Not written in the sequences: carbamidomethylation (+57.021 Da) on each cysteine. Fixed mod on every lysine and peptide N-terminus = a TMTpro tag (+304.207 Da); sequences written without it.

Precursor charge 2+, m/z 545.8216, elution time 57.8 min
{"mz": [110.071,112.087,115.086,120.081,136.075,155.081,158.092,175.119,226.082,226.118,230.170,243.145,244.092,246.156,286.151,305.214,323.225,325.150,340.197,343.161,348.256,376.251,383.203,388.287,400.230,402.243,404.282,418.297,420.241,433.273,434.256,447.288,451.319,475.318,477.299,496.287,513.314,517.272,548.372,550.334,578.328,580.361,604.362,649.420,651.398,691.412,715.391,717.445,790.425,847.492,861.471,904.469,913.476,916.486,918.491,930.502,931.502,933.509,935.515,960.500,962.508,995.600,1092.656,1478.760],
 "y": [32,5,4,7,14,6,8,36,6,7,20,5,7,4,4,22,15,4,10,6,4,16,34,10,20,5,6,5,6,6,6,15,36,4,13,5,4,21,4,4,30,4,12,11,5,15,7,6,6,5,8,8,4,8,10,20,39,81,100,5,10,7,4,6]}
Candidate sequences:
1) AAMLPGAR - 0.99
Modified residues: only the fixed ones
Chemical formula: C41[13C]7H84N12[15N]2O12S
Mass error: -0.3 ppm
Matched intensity: 28%
Backbone bonds with an ion: 6 of 7
Source protein: 5'-3' exoribonuclease 2 (Xrn2, Q9DBR1)
Taxon: Mus musculus
Residues the ladder does not order: P5-G6
Fragment ions: y1 (175.12); y4-NH3 (383.20); b3 (578.33); intact tag (305.21); y4 (400.23); b1 (376.25); b2 (447.29); b4 (691.41); y1-NH3 (158.09); internal PGA (226.12); y7 (715.39); immonium R-NH3 (112.09); y5-NH3 (496.29); a1 (348.26); y3-NH3 (286.15); y5 (513.31); a3 (550.33); y2 (246.16)

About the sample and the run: Taxon: Mus musculus. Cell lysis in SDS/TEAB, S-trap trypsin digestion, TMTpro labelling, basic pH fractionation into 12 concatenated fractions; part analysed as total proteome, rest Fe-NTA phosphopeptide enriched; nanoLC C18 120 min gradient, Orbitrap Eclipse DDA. Experimental condition: material: chondrocytes; extract: total protein (unenriched); fraction: 09. Peptides were generated by digestion with trypsin.